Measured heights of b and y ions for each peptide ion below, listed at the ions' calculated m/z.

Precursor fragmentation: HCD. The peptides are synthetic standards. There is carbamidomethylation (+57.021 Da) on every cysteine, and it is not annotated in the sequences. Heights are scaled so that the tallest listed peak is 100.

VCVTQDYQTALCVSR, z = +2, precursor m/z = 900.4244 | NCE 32
175.119 | 8.0 [y1] / 260.106 | 100.0 [b2]
262.151 | 19.0 [y2] / 359.175 | 22.0 [b3]
361.219 | 11.0 [y3] / 460.222 | 10.0 [b4]
521.250 | 31.0 [y4] / 588.281 | 2.0 [b5]
634.334 | 21.0 [y5] / 703.308 | 5.0 [b6]
705.371 | 23.0 [y6] / 806.419 | 42.0 [y7]
866.371 | 2.0 [b7] / 934.477 | 35.0 [y8]
1097.541 | 50.0 [y9] / 1212.568 | 56.0 [y10]
1340.626 | 34.0 [y11] / 1441.674 | 63.0 [y12]
1540.742 | 27.0 [y13]

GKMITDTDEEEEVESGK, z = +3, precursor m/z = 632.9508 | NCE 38
147.113 | 20.0 [y1] / 186.124 | 40.0 [b2]
204.134 | 34.0 [y2] / 291.166 | 100.0 [y3]
317.164 | 21.0 [b3] / 420.209 | 57.0 [y4]
430.248 | 27.0 [b4] / 519.277 | 53.0 [y5]
531.296 | 9.0 [b5] / 646.323 | 10.0 [b6]
648.320 | 39.0 [y6] / 747.371 | 5.0 [b7]
777.362 | 41.0 [y7] / 862.398 | 15.0 [b8]
906.405 | 22.0 [y8] / 991.440 | 7.0 [b9]
1035.448 | 7.0 [y9] / 1120.483 | 4.0 [b10]
1150.475 | 2.0 [y10] / 1378.568 | 1.0 [b12]

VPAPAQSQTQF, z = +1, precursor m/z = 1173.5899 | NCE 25
197.128 | 2.0 [b2] / 294.145 | 2.0 [y2]
365.218 | 2.0 [b4] / 395.193 | 2.0 [y3]
436.255 | 5.0 [b5] / 523.251 | 2.0 [y4]
564.314 | 31.0 [b6] / 610.283 | 3.0 [y5]
651.346 | 13.0 [b7] / 738.342 | 8.0 [y6]
779.405 | 27.0 [b8] / 809.379 | 1.0 [y7]
880.452 | 23.0 [b9] / 906.432 | 100.0 [y8]
977.469 | 25.0 [y9] / 1008.511 | 39.0 [b10]
1074.521 | 28.0 [y10]

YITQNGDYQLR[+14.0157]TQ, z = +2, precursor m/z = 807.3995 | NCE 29
147.076 | 4.0 [y1] / 248.124 | 13.0 [y2]
277.155 | 50.0 [b2] / 378.202 | 18.0 [b3]
418.241 | 41.0 [y3] / 531.325 | 33.0 [y4]
618.802 | 15.0 [y10(2+)] / 620.304 | 4.0 [b5]
659.383 | 36.0 [y5] / 669.326 | 46.0 [y11(2+)]
822.447 | 44.0 [y6] / 937.474 | 26.0 [y7]
994.495 | 76.0 [y8] / 1108.538 | 100.0 [y9]
1236.597 | 24.0 [y10] / 1337.644 | 63.0 [y11]